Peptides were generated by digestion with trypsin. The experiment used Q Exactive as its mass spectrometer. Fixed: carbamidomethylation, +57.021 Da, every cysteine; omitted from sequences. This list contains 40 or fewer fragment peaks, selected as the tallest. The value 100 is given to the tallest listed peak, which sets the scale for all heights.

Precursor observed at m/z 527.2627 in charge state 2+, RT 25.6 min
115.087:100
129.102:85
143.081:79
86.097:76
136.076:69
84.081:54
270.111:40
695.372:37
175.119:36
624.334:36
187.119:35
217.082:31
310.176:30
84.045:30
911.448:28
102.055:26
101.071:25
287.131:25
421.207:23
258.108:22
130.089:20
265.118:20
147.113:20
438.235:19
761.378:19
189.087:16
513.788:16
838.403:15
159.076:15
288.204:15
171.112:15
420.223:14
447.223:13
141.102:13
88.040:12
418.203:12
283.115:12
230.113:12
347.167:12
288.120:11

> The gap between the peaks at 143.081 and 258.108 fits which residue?
With a residue mass of 115.027, aspartate (D) matches the gap of 115.027.

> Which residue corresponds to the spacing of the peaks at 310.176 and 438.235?
With a residue mass of 128.059, glutamine (Q) matches the gap of 128.059.

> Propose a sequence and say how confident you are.
AADTASVQYK, secure

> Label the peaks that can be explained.
* 84.045 = immonium Q-17
* 84.081 = immonium K-17
* 88.040 = immonium D
* 101.071 = immonium Q
* 115.087 = a2
* 129.102 = y1-18
* 136.076 = immonium Y
* 143.081 = b2
* 147.113 = y1
* 159.076 = internal-AS
* 189.087 = internal-DT-28
* 217.082 = internal-DT
* 230.113 = a3
* 258.108 = b3
* 288.120 = internal-ADT
* 310.176 = y2
* 420.223 = y3-18
* 421.207 = y3-17
* 438.235 = y3
* 447.223 = y8-18(2+)
* 624.334 = y5
* 695.372 = y6
* 911.448 = y8